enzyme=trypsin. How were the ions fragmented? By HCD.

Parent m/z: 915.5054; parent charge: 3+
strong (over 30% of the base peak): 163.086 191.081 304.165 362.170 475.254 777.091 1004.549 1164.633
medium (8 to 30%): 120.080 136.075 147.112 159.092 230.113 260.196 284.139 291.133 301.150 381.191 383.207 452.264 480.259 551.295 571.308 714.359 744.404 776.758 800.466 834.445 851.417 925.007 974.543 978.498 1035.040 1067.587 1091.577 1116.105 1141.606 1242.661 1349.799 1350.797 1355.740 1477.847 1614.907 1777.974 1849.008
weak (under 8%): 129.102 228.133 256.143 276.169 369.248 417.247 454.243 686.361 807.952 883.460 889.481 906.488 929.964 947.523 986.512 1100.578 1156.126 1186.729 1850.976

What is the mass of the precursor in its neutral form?
From (m/z − 1.00728) × 3 we get 2743.494 Da.

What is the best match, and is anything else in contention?
1. (carb)-FLIPPWVAYHQYYQRPIGVLLK, 0.99

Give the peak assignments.
304.165 b2; 191.081 b1; 1164.633 y19²⁺; 163.086 a1; 777.091 y19³⁺ iso1; 1116.105 y18²⁺; 1614.907 y13; 776.758 y19³⁺; 1477.847 y12; 381.191 internal PPW; 147.112 y1; 925.007 y15²⁺; 551.295 internal PPWVA; 480.259 internal PPWV; 284.139 internal PW; 1849.008 y15; 260.196 y2; 1777.974 y14; 1067.587 y17²⁺; 1350.797 y11 iso1; 120.080 imm F; 1349.799 y11; 136.075 imm Y; 159.092 imm W; 974.543 y16²⁺; 714.359 internal PPWVAY; 383.207 internal PWV; 1156.126 y19-NH3²⁺; 1186.729 y10; 889.481 y14²⁺; 454.243 internal PWVA; 256.143 internal PW-CO; 129.102 y1-H2O; 417.247 b3; 276.169 a2; 807.952 y13²⁺